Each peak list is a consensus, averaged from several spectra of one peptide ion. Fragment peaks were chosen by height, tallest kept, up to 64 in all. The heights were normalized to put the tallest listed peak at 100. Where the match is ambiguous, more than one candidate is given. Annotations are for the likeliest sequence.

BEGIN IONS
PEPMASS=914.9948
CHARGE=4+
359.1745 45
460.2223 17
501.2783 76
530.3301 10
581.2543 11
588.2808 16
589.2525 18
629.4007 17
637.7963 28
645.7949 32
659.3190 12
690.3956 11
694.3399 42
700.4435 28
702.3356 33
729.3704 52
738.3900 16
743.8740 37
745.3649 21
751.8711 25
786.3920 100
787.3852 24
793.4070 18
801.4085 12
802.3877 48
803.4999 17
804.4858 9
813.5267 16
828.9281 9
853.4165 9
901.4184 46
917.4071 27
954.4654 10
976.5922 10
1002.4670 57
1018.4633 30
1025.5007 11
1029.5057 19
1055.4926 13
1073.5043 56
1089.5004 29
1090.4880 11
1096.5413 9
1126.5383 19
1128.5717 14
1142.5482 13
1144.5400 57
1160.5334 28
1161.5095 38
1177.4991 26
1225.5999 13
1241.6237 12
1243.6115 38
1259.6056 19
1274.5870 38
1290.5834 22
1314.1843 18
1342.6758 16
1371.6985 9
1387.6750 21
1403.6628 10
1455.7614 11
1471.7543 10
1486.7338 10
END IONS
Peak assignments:
- 530.3301: y4
- 629.4007: y5
- 700.4435: y6
- 813.5267: y7
- 976.5922: y8
- 1314.1843: y22(2+)
- 690.3956: b6
- 803.4999: b7
Best hit: QHITPILINPDTDLVQFLKDDYTYLAVEIIR
Probability correct: 0.90
PTMs: none
Elemental formula: C169H266N40O50
Protein: Polyphosphate kinase (ppk, P0A7B1)
Residues: 133-163

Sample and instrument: Organism(s): Escherichia coli. Fragmentation type: HCD.